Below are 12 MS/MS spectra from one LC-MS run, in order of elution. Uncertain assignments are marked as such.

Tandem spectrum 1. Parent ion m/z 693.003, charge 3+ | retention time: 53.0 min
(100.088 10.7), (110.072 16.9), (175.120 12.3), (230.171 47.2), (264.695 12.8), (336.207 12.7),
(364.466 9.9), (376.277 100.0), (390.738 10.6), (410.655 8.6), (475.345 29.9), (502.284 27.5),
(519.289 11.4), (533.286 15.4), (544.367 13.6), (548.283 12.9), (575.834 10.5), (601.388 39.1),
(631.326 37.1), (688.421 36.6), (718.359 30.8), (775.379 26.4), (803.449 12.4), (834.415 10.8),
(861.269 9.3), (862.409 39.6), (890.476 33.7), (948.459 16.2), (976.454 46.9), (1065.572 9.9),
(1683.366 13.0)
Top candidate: (+229.16)-TGNESGSNLSDSGS(+79.97)VK(+229.16) (prob. 98%)
Peak labels:
  376.277 y1
  230.171 intact tag
  976.454 b8
  862.409 b7
  601.388 y4-H3PO4
  631.326 b4
  688.421 y5-H3PO4
  890.476 y7-H3PO4
  718.359 b5
  475.345 y2
  502.284 b3
  775.379 b6
  948.459 a8
  544.367 y3-H3PO4
  803.449 y6-H3PO4
  834.415 a7

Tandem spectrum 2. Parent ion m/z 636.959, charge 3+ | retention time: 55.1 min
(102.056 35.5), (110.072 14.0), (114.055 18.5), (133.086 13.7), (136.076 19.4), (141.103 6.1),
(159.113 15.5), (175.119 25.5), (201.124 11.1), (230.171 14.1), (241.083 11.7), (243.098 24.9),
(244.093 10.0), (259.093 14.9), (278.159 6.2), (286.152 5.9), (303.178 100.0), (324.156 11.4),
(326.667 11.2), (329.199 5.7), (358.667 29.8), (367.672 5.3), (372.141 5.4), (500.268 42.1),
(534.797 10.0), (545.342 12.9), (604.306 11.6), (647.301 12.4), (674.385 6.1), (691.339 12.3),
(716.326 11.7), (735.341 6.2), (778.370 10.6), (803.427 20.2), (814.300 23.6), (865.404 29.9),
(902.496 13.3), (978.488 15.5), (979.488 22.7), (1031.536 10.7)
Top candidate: (+229.16)-SGS(+79.97)GM(+15.99)SVISSSSVDQR (prob. 60%) or (+229.16)-S(+79.97)GSGM(+15.99)SVISSSSVDQR (prob. 35%)
Peak labels for the first candidate:
  303.178 y2
  500.268 b4-H3PO4
  865.404 y8
  175.119 y1
  814.300 b6-H2O
  978.488 y9
  230.171 intact tag
  647.301 b5-H3PO4
  691.339 y6
  604.306 y5
  201.124 internal IS
  778.370 y7
  244.093 internal DQ
  286.152 y2-NH3

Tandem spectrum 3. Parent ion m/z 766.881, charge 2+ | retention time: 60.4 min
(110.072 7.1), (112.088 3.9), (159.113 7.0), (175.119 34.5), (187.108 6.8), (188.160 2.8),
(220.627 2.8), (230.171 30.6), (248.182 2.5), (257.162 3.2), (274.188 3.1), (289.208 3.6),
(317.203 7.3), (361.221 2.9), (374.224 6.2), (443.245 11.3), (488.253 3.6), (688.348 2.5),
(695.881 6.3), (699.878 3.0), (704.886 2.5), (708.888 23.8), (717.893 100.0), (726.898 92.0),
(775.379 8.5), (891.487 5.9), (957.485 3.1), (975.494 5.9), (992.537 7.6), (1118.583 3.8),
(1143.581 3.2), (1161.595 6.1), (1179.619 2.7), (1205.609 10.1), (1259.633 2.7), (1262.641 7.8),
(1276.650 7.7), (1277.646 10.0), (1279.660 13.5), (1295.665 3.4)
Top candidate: (+229.16)-SGS(+79.97)TGSSLSVSVR (prob. 98%)
Peak labels:
  717.893 parent-H3PO4²⁺
  175.119 y1
  230.171 intact tag
  443.245 b3-H3PO4
  775.379 b7-H3PO4
  992.537 y10
  317.203 b1
  159.113 internal SV-CO
  187.108 internal SV
  374.224 b2
  1161.595 b11-H3PO4
  975.494 b9-H3PO4
  891.487 y9
  112.088 R-NH3 immonium
  1118.583 y12-H3PO4
  289.208 a1
  257.162 y2-NH3
  274.188 y2
  361.221 y3
  688.348 b6-H3PO4

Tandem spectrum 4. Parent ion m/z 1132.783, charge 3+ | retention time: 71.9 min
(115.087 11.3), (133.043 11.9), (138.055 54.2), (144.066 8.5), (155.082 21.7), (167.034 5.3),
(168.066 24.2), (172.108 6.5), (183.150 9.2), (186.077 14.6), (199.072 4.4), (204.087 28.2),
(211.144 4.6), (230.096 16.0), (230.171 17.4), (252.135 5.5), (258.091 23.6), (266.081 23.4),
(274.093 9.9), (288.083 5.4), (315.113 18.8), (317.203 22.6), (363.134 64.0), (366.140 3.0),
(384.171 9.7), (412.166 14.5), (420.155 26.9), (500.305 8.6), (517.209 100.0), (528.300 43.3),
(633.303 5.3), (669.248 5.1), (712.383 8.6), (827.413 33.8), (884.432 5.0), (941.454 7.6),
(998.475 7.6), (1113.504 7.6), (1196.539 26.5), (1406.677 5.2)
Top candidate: (+229.16)-SPNPSDGGGDT(+79.97)PLAQSDEEDGDDGGAEPGPC(+57.02)S (prob. 90%)
Peak labels:
  517.209 y5
  363.134 y3
  528.300 b3
  827.413 b6
  420.155 y4
  1196.539 b11-H3PO4
  258.091 internal PC(+57.02)
  266.081 y2
  317.203 b1
  155.082 internal PG
  315.113 internal GPC(+57.02)
  230.171 intact tag
  230.096 internal PC(+57.02)-CO
  412.166 internal PGPC(+57.02)
  133.043 C(cam) immonium
  183.150 internal PL-CO
  712.383 b5
  500.305 a3
  1113.504 b10
  998.475 b9
  941.454 b8
  252.135 internal PGP
  288.083 internal DGD
  1406.677 b13-H3PO4
  884.432 b7
  211.144 internal PL

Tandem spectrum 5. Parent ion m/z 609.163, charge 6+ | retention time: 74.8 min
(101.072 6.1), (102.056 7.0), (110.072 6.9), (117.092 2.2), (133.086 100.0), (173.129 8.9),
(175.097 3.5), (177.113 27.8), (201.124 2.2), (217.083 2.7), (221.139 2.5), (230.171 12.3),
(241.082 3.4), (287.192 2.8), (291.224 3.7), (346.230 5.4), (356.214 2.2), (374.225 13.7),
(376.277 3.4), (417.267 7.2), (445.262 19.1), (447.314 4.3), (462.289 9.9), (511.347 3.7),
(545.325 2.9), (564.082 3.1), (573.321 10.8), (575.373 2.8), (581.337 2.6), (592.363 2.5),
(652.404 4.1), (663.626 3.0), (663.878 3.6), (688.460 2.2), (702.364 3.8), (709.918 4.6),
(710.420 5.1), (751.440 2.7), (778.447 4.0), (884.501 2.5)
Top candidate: (+229.16)-GSAQESLDTIS(+79.97)PK(+229.16)NQHDEK(+229.16)ELQAK(+229.16) (prob. 60%) or (+229.16)-GSAQES(+79.97)LDTISPK(+229.16)NQHDEK(+229.16)ELQAK(+229.16) (prob. 25%) or (+229.16)-GSAQESLDT(+79.97)ISPK(+229.16)NQHDEK(+229.16)ELQAK(+229.16) (prob. 10%)
Peak labels for the first candidate:
  445.262 b3
  374.225 b2
  230.171 intact tag
  573.321 b4
  417.267 a3
  102.056 E immonium
  110.072 H immonium
  101.072 Q immonium
  346.230 a2
  710.420 y8²⁺ 13C
  709.918 y8²⁺
  447.314 y2
  652.404 y7²⁺
  778.447 y9²⁺
  702.364 b5
  376.277 y1
  545.325 a4
  287.192 b1
  575.373 y3
  751.440 y13³⁺
  356.214 b2-H2O
  688.460 y4

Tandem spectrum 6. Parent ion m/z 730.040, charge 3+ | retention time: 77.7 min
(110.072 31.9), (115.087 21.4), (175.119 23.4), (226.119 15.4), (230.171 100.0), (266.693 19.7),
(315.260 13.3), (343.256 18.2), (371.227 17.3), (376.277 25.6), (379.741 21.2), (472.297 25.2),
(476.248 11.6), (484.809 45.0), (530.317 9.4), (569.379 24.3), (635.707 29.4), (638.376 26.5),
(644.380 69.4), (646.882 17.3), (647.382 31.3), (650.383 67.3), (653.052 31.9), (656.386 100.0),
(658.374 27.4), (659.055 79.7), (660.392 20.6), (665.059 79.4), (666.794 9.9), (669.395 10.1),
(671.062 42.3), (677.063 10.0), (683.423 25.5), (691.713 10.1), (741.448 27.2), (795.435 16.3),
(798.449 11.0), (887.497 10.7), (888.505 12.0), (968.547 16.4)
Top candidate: (+229.16)-LETT(+79.97)PTTS(+79.97)PLPERK(+229.16) (prob. 50%) or (+229.16)-LETT(+79.97)PTT(+79.97)SPLPERK(+229.16) (prob. 15%) or (+229.16)-LETT(+79.97)PT(+79.97)TSPLPERK(+229.16) (prob. 10%) or (+229.16)-LET(+79.97)TPTTS(+79.97)PLPERK(+229.16) (prob. 10%)
Peak labels for the first candidate:
  230.171 intact tag
  656.386 b4-H3PO4
  484.809 y6²⁺
  741.448 y4-NH3
  376.277 y1
  472.297 b2
  379.741 y4²⁺
  266.693 y2²⁺
  343.256 b1
  371.227 y4-NH3²⁺
  315.260 a1

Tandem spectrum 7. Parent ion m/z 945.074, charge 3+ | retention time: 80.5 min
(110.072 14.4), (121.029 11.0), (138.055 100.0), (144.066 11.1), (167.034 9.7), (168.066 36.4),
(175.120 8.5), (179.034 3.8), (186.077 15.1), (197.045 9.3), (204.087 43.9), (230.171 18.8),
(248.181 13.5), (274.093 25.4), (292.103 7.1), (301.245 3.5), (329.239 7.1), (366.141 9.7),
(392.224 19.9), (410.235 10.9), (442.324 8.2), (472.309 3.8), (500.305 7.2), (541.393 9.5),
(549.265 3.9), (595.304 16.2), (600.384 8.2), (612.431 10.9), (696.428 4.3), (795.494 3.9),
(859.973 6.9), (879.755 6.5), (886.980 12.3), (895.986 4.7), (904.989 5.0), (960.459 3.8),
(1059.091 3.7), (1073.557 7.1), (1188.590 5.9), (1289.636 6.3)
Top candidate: (+229.16)-S(+79.97)ASTES(+79.97)GFHNHTDTAEGDVLAAAR (prob. 15%) or (+229.16)-SAS(+79.97)TES(+79.97)GFHNHTDTAEGDVLAAAR (prob. 10%) or (+229.16)-S(+79.97)AST(+79.97)ESGFHNHTDTAEGDVLAAAR (prob. 10%) or (+229.16)-SAST(+79.97)ES(+79.97)GFHNHTDTAEGDVLAAAR (prob. 10%) or something unlisted (prob. 55%)
Peak labels for the first candidate:
  230.171 intact tag
  110.072 H immonium
  175.120 y1
  600.384 y6
  1073.557 y11
  1289.636 y13
  1188.590 y12

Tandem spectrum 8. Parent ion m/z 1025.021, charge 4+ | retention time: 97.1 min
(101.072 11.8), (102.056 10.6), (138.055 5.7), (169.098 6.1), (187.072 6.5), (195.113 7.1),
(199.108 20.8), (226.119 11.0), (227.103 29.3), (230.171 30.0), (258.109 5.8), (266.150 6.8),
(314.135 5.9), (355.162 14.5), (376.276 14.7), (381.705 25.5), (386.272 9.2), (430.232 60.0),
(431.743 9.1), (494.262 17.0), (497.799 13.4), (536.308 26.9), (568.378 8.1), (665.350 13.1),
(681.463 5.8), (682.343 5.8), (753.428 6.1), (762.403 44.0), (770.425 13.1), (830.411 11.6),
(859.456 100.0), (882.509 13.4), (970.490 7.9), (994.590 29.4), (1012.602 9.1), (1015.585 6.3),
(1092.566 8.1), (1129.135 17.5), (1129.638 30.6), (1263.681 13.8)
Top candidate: (+229.16)-RLSLT(+79.97)PDPEK(+229.16)GEPPALDPESQGGEAQPPEC(+57.02)K(+229.16) (prob. 55%) or (+229.16)-RLS(+79.97)LTPDPEK(+229.16)GEPPALDPESQGGEAQPPEC(+57.02)K(+229.16) (prob. 35%)
Peak labels for the first candidate:
  859.456 y5
  430.232 y5²⁺
  762.403 y4
  1129.638 b17-H3PO4²⁺ 13C
  230.171 intact tag
  994.590 b7-H3PO4
  227.103 internal PE
  536.308 y2
  381.705 y4²⁺
  199.108 internal PE-CO
  1129.135 b17-H3PO4²⁺
  494.262 y6²⁺
  376.276 y1
  497.799 b7-H3PO4²⁺
  882.509 b12-H3PO4²⁺
  770.425 internal PEK(+229.16)GE
  665.350 y3
  101.072 Q immonium
  226.119 internal QP
  102.056 E immonium
  386.272 b1
  431.743 b5-H2O²⁺
  568.378 b3-H2O
  1092.566 b7
  970.490 y6-NH3
  195.113 internal PP
  266.150 internal PPA
  187.072 internal GE
  169.098 internal PA
  314.135 internal PES
  681.463 b4-H2O
  258.109 internal GEA

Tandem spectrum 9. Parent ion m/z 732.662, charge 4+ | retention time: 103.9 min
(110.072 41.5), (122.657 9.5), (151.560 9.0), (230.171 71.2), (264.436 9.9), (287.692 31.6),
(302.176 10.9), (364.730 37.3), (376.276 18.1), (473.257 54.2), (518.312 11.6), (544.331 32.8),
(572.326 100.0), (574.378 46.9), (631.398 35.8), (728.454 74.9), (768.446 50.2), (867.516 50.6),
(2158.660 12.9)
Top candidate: (+229.16)-DQVPVVPGSLK(+229.16)GQS(+79.97)PTAPGPTK(+229.16) (prob. 60%) or (+229.16)-DQVPVVPGS(+79.97)LK(+229.16)GQSPTAPGPTK(+229.16) (prob. 20%) or (+229.16)-DQVPVVPGSLK(+229.16)GQSPT(+79.97)APGPTK(+229.16) (prob. 10%)
Peak labels for the first candidate:
  572.326 b3
  728.454 y5
  230.171 intact tag
  473.257 b2
  867.516 b6
  768.446 b5
  574.378 y3
  364.730 y5²⁺
  631.398 y4
  544.331 a3
  287.692 y3²⁺
  376.276 y1

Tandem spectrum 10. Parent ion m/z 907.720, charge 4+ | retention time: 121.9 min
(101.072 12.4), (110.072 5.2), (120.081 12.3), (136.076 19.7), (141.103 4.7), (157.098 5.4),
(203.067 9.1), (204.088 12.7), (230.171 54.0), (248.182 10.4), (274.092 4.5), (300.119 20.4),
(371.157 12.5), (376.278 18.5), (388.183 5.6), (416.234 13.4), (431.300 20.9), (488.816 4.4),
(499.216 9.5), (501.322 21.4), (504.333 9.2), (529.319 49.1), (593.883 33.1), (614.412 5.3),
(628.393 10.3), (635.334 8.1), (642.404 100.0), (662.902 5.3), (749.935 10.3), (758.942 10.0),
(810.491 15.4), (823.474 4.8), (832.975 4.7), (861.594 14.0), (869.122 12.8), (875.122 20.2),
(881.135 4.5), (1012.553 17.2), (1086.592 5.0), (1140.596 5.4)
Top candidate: (+229.16)-EGLLPASDQEAGGPSDIFSSSS(+79.97)PLDK(+229.16)GAK(+229.16) (prob. 80%) or something unlisted (prob. 20%)
Peak labels:
  642.404 b4
  230.171 intact tag
  529.319 b3
  593.883 y7²⁺
  501.322 a3
  431.300 y4²⁺
  300.119 internal PSD
  376.278 y1
  1012.553 b8
  810.491 b6
  861.594 y4
  416.234 b2
  371.157 internal PASD
  101.072 Q immonium
  120.081 F immonium
  628.393 y8-H3PO4²⁺
  758.942 y11-H3PO4²⁺
  499.216 internal PASDQ
  504.333 y3
  203.067 internal SD
  614.412 a4
  488.816 y5²⁺

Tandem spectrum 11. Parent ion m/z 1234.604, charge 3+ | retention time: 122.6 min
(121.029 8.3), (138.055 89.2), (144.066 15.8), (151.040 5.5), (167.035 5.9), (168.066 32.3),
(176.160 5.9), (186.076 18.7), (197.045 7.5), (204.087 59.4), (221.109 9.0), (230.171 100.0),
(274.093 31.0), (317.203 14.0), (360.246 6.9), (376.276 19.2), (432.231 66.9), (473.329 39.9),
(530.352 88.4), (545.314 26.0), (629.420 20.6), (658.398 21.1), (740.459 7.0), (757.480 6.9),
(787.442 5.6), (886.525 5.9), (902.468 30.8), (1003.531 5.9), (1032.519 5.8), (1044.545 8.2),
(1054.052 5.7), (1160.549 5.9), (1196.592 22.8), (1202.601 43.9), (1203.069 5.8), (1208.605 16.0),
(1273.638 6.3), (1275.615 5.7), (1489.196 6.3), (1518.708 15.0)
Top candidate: (+229.16)-SDLIEDEELEDTGK(+229.16)GS(+79.97)EDEWEQVGPK(+229.16) (prob. 55%) or (+229.16)-SDLIEDEELEDT(+79.97)GK(+229.16)GSEDEWEQVGPK(+229.16) (prob. 35%)
Peak labels for the first candidate:
  230.171 intact tag
  530.352 y3
  432.231 b2
  473.329 y2
  902.468 b6
  545.314 b3
  658.398 b4
  629.420 y4
  376.276 y1
  317.203 b1
  740.459 y5-NH3
  757.480 y5
  1273.638 b9
  886.525 y6
  1160.549 b8
  787.442 b5

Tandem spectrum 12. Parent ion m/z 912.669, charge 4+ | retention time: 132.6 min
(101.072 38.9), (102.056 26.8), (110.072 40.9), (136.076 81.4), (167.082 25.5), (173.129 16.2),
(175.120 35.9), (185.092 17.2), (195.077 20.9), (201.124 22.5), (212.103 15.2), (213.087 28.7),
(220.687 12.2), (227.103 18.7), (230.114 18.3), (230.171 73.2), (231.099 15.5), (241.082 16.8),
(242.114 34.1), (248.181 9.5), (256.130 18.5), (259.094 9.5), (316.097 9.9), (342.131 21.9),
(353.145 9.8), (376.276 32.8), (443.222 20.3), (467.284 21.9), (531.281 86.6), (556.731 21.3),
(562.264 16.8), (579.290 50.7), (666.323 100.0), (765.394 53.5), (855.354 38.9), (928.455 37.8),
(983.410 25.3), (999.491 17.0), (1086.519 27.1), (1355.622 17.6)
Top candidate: (+229.16)-AM(+15.99)T(+79.97)PEQEETASLLSSVTQGM(+15.99)ESAYVSPSGYR (prob. 90%)
Peak labels:
  666.323 y6
  531.281 b3-H3PO4
  136.076 Y immonium
  230.171 intact tag
  765.394 y7
  579.290 y5
  101.072 Q immonium
  855.354 b5
  928.455 y8
  175.120 y1
  242.114 internal PSG
  213.087 internal ET-H2O
  1086.519 y10
  102.056 E immonium
  167.082 internal SP-H2O
  983.410 b6
  201.124 internal SL
  227.103 internal PE
  230.114 internal TQ
  1355.622 y13-CH4SO
  185.092 internal SP
  999.491 y9
  241.082 internal EE-H2O
  562.264 y5-NH3
  173.129 internal SL-CO
  231.099 internal ET
  212.103 internal TQ-H2O
  259.094 internal EE

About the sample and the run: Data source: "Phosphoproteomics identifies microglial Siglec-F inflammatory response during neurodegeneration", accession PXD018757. Taxon: Mus musculus. Recorded for this sample: method: TMT labelled, phosphopeptide enrichment, LC-MS/MS. Digest: trypsin. Which fragmentation method? HCD.